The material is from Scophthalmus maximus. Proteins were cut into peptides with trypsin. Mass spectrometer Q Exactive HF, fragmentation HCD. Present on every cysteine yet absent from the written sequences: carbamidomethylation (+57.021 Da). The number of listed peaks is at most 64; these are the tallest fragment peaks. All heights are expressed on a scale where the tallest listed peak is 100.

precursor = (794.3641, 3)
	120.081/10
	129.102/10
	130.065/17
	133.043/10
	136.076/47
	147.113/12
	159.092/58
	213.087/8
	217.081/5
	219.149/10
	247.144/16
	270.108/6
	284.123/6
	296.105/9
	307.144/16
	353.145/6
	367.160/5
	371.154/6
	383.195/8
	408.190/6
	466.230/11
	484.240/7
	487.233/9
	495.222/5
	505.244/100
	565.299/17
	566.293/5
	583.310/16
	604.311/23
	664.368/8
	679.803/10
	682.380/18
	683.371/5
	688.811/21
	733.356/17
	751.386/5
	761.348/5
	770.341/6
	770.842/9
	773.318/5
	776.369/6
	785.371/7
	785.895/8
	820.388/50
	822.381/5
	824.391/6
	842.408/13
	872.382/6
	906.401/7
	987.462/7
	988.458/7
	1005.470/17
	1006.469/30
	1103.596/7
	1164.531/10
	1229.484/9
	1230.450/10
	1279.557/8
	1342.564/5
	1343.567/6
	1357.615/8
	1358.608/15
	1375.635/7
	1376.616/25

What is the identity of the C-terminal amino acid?
Lysine, symbol K.

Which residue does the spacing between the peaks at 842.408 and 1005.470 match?
Spacing 163.062 -> tyrosine (Y), residue mass 163.063.

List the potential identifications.
1. VGPETVVCYPDGTWSEVPTCK, very high, 99%

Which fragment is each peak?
[(129.102, "a2"), (133.043, "imm. C(cam)"), (136.076, "imm. Y"), (147.113, "y1"), (159.092, "imm. W"), (213.087, "internal PD"), (217.081, "internal SE"), (270.108, "internal PDG"), (284.123, "internal GPE"), (307.144, "y2"), (371.154, "internal PDGT"), (383.195, "b4"), (408.190, "y3"), (466.230, "b5-H2O"), (484.240, "b5"), (487.233, "y4-H2O"), (495.222, "y8-NH3++"), (505.244, "y4"), (565.299, "b6-H2O"), (583.310, "b6"), (604.311, "y5"), (664.368, "b7-H2O"), (679.803, "y12-H2O++"), (682.380, "b7"), (688.811, "y12++"), (733.356, "y6"), (770.341, "y13++"), (770.842, "y13++ isotope"), (820.388, "y7"), (824.391, "b8-H2O"), (842.408, "b8"), (987.462, "b9-H2O"), (988.458, "y8-H2O"), (1005.470, "b9"), (1006.469, "y8"), (1164.531, "y10"), (1279.557, "y11"), (1357.615, "b13-H2O"), (1358.608, "y12-H2O"), (1376.616, "y12")]

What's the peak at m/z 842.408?
Identity of m/z 842.408: b8 - the first 8 residues (VGPETVVC), charge 1+.

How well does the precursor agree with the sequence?
Calculated m/z 794.3645 implies an error of -0.4 ppm.